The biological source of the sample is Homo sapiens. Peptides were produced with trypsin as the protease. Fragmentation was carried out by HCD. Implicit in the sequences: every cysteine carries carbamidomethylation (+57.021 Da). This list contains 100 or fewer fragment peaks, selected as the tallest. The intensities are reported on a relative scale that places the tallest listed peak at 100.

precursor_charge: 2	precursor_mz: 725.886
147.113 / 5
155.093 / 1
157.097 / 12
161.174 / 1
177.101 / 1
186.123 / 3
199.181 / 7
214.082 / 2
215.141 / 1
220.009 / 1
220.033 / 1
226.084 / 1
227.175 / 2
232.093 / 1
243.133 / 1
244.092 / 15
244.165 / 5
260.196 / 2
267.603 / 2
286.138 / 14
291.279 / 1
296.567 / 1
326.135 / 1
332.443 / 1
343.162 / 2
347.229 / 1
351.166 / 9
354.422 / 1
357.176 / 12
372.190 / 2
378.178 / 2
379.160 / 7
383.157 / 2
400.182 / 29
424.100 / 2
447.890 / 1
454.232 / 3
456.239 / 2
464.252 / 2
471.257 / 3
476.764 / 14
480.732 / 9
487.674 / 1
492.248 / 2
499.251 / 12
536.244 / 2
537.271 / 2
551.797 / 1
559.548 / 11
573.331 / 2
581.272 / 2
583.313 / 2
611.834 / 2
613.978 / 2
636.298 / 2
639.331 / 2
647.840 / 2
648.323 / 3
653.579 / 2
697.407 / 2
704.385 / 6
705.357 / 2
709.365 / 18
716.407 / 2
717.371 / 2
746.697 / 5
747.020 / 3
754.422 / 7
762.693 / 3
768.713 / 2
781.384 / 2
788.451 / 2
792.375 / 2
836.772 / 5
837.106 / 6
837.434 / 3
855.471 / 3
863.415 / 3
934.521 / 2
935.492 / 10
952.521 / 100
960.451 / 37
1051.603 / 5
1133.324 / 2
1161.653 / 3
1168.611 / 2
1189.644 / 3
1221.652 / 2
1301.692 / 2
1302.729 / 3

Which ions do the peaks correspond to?
y1+ at 147.113; y2+ at 244.165; y6+ at 697.407; y7+ at 754.422; y8+ at 855.471; y9+ at 952.521; y9++ at 476.764; y11++ at 583.313; y12++ at 647.840; b1+ at 157.097; b2+ at 286.138; b3+ at 400.182; b4+ at 499.251; y9-NH3+ at 935.492; y12-NH3++ at 639.331; b3-NH3+ at 383.157; a3+ at 372.190; a4+ at 471.257; prec-NH3++ at 717.371; internal EN-H2O at 226.084; internal EN at 244.092; internal ENV at 343.162; internal PTGPNN at 581.272

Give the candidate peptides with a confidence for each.
1. [+43.0058]-IENVPTGPNNKPK (almost certain)

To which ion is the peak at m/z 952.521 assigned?
That peak, m/z 952.521, is y9+: the last 9 residues (PTGPNNKPK), charge 1+.